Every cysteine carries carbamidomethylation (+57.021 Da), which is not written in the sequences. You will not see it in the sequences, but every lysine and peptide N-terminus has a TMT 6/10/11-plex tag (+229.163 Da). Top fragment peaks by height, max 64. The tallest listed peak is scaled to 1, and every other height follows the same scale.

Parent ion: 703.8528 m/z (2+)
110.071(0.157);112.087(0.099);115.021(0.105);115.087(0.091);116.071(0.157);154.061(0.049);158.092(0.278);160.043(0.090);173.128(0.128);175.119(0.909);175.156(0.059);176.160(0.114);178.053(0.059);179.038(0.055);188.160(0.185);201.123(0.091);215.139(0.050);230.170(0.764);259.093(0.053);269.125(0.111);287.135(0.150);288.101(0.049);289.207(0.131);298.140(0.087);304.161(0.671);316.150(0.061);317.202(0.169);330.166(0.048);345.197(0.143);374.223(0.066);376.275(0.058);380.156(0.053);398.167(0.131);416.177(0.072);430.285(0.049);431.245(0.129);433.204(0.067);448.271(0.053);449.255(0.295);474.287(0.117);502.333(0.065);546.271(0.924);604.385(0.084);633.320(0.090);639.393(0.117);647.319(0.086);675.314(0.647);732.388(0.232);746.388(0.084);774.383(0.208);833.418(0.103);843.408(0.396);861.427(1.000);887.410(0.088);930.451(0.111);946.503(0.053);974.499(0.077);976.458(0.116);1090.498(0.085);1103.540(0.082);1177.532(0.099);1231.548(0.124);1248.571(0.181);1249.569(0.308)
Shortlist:
1) SGGN(deam)EVSIEER, 0.99
Calculated mass: 1405.6888 Da; Precursor mass error: +1.6 ppm; Intensity explained: 61%; Bond coverage: 9 of 10; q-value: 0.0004; Protein match: WD repeat-containing protein 43 (WDR43, Q15061); Residues: 431-441; Species: Homo sapiens; Observed mass: 1405.691 Da; Order not shown by the fragments: S7-I8
Annotated peaks:
| m/z | ion |
|---|---|
| 112.087 | R-NH3 immonium |
| 158.092 | y(1)-NH3 |
| 173.128 | internal SI-CO |
| 175.119 | y(1) |
| 201.123 | internal SI |
| 230.170 | whole tag |
| 259.093 | internal EE |
| 287.135 | y(2)-NH3 |
| 289.207 | a(1) |
| 298.140 | internal EVS-H2O |
| 304.161 | y(2) |
| 316.150 | internal EVS |
| 317.202 | b(1) |
| 330.166 | internal SIE |
| 374.223 | b(2) |
| 416.177 | y(3)-NH3 |
| 431.245 | b(3) |
| 433.204 | y(3) |
| 546.271 | b(4) |
| 633.320 | y(5) |
| 647.319 | a(5) |
| 675.314 | b(5) |
| 732.388 | y(6) |
| 746.388 | a(6) |
| 774.383 | b(6) |
| 843.408 | b(7)-H2O |
| 946.503 | a(8) |
| 974.499 | b(8) |
| 976.458 | y(8) |
| 1090.498 | y(10) |
| 1103.540 | b(9) |

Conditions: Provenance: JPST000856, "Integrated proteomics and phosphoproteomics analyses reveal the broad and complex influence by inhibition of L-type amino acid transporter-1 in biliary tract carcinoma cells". Material from Homo sapiens was analysed. Four biliary tract cancer cell lines were treated with the LAT1-specific inhibitor JPH203 to examine changes in protein expression and phosphorylation signalling. Treated and control samples of each cell line were labelled with tandem mass tags and analysed as whole proteome and as IMAC-enriched phosphoproteome, each labelled set split into several fractions. Sample details: strain: KKU-100; material: biliary tract cancer cells; extract: whole proteome. The protease used was trypsin. Measured on Q Exactive.